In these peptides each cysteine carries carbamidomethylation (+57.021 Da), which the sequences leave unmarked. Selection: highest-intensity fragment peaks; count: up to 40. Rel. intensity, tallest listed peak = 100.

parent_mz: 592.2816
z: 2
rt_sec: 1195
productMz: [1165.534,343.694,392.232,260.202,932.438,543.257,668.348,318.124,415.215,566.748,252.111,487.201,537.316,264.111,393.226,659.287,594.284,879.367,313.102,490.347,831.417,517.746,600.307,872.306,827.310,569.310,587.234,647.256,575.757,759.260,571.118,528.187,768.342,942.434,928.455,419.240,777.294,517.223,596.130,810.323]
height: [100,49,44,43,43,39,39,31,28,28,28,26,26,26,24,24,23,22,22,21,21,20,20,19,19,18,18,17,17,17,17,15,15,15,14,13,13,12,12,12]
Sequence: NHTYMYNLK (0.99)
Formula: C53H78N14O15S | Error: -0.4 ppm | Share of listed intensity explained: 23% | From protein: Mitochondrial NADH:ubiquinone oxidoreductase 16 kDa subunit (CHLRE_08g378050v5, Q6QAY0) | Residues: 84-92 | Organism: Chlamydomonas reinhardtii | Neutral mass: 1182.549 Da
What each peak is:
b2: 252.111
y2: 260.202
y4: 537.316
b5: 647.256
y5: 668.348
b6: 810.323
y6: 831.417
y7: 932.438

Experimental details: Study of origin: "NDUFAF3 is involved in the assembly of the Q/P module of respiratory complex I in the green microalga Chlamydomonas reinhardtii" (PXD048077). The sample derives from Chlamydomonas reinhardtii. Sample details: material: purified mitochondria; extract: immunoprecipitation eluate. Proteins were subjected to digestion with trypsin. Instrument of acquisition: Q Exactive.